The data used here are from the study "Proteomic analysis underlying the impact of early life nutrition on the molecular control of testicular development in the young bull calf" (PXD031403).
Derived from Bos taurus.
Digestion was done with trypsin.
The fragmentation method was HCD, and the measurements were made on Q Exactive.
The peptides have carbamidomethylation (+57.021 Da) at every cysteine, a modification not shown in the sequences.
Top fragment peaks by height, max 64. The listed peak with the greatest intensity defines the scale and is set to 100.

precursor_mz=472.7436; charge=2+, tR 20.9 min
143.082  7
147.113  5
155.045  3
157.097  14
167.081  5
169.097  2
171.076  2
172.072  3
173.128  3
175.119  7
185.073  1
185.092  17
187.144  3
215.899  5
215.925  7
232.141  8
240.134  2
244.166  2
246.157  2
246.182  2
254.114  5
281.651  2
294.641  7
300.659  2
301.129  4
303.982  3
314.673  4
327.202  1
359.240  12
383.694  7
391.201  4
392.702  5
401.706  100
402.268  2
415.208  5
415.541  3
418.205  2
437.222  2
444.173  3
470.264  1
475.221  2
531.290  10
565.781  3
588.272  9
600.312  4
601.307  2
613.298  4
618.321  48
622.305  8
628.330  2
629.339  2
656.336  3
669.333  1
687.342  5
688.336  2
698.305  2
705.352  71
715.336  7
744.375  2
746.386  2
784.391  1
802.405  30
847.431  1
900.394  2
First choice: AAPSSGDLAR - 99%
PTMs: none | Calculated mass: 943.4723 Da | Precursor error: +0.4 ppm | Matched intensity: 70% | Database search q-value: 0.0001 | Protein: Transmembrane protein 119 (TMEM119, A0ABI0P505) | Protein positions: 203-212 | Organism: Bos taurus | Neutral mass: 943.473 Da | Order not fixed by the main ion series: G6-D7
Peak annotations: y8²⁺ at 401.706, y7 at 705.352, y6 at 618.321, y8 at 802.405, int. PS at 185.092, int. PS-CO at 157.097, y3 at 359.240, y5 at 531.290, y1 at 175.119, b2 at 143.082, y7-H2O at 687.342, y8-H2O²⁺ at 392.702, int. PS-H2O at 167.081, y6-H2O at 600.312, int. PSSGD at 444.173, y6-H2O²⁺ at 300.659, b3 at 240.134, y9²⁺ at 437.222, y2 at 246.157, int. AP at 169.097, y8-H2O at 784.391